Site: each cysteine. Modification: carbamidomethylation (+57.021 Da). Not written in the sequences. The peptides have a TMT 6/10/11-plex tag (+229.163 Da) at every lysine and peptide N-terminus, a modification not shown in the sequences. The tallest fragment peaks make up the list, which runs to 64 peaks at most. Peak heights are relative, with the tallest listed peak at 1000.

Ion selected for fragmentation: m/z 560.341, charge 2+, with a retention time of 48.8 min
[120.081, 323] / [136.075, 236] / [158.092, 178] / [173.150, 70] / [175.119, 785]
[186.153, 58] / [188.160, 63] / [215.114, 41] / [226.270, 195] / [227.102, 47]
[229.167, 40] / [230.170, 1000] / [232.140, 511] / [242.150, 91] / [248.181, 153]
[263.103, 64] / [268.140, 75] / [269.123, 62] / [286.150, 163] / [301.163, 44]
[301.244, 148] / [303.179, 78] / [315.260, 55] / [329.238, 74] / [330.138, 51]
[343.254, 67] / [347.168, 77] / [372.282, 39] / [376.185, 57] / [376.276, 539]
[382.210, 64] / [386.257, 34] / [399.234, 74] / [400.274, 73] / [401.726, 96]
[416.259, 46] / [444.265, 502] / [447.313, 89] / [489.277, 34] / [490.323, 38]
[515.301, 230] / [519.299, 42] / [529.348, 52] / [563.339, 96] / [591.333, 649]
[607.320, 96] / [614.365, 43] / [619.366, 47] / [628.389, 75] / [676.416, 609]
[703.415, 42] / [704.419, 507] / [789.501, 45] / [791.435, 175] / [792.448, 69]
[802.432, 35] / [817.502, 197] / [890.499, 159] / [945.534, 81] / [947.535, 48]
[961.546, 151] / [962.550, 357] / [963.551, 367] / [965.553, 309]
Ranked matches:
1) VDFILQR	99%
Modified residues: only the fixed ones
Formula: C49[13C]4H87N12[15N]O13
Calculated monoisotopic mass: 1118.6651 Da
Matched intensity: 54%
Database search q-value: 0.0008
From protein: Protein KHNYN (KHNYN, O15037)
Precursor neutral mass: 1118.667 Da
Explained peaks: 120.081: imm(F), 158.092: y1-NH3, 175.119: y1, 230.170: intact tag, 242.150: int LQ, 263.103: int DF, 286.150: y2-NH3, 301.244: a1, 303.179: y2, 329.238: b1, 376.185: int DFI, 399.234: y3-NH3, 416.259: y3, 444.265: b2, 529.348: y4, 563.339: a3, 591.333: b3, 676.416: y5, 704.419: b4, 789.501: a5, 791.435: y6, 817.502: b5

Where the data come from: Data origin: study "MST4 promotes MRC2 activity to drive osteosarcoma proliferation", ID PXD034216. Sample source (organism): Homo sapiens. Conditions of this sample: strain: SaOS-2; material: osteosarcoma cells; tmt mix: MST4 overexpression and empty vector control, three replicates each. The digest was prepared with trypsin. MS instrument: Orbitrap Fusion | fragmentation: HCD.